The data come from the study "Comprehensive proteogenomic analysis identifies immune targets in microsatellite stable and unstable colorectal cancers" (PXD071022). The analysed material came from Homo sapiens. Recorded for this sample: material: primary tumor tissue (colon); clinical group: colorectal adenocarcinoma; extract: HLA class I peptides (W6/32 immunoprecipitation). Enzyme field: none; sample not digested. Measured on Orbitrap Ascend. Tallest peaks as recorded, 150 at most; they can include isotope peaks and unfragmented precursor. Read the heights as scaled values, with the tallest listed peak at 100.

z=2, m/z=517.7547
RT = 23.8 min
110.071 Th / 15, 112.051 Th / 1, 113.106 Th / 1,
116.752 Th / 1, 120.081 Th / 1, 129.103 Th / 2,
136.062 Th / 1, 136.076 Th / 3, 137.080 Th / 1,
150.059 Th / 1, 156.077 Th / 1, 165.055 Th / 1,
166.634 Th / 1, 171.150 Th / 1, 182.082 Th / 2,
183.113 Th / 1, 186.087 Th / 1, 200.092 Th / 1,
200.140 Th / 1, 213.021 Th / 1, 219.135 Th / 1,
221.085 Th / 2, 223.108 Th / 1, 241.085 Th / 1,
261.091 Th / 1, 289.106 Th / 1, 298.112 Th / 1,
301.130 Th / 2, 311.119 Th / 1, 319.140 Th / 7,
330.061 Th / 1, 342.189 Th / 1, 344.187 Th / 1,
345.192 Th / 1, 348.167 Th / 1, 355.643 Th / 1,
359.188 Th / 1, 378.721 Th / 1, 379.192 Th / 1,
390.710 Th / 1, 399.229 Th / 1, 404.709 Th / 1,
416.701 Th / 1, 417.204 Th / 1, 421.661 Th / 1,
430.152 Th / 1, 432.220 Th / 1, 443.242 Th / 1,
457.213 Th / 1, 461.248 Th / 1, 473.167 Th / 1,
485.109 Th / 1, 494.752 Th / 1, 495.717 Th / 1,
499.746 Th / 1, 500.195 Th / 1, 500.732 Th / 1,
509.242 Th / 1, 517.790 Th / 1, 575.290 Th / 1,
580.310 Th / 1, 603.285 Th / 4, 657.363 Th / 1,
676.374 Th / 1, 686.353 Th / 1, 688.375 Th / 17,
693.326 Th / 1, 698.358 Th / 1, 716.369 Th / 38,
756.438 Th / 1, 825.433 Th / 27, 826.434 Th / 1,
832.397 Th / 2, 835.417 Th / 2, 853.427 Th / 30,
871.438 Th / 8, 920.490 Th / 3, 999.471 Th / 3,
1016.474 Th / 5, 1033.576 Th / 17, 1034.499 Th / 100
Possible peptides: {"GQRSSSLHY": "fairly confident, 90%"}
Elemental formula: C43H67N15O15
Error: +0.7 ppm
Explained intensity: 78%
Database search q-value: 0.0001
Precursor neutral mass: 1033.495 Da
Interpreted peaks: 110.07 (immonium H); 136.08 (immonium Y); 137.08 (immonium Y M+1); 182.08 (y1); 186.09 (b2); 301.13 (y2-H2O); 319.14 (y2); 342.19 (b3); 416.70 (y7-NH3++); 432.22 (y3); 509.24 (prec-NH3++); 575.29 (a6); 603.29 (b6); 688.38 (a7); 693.33 (y6); 698.36 (b7-H2O); 716.37 (b7); 825.43 (a8); 826.43 (a8 M+1); 832.40 (y7-NH3); 835.42 (b8-H2O); 853.43 (b8); 1034.50 (prec)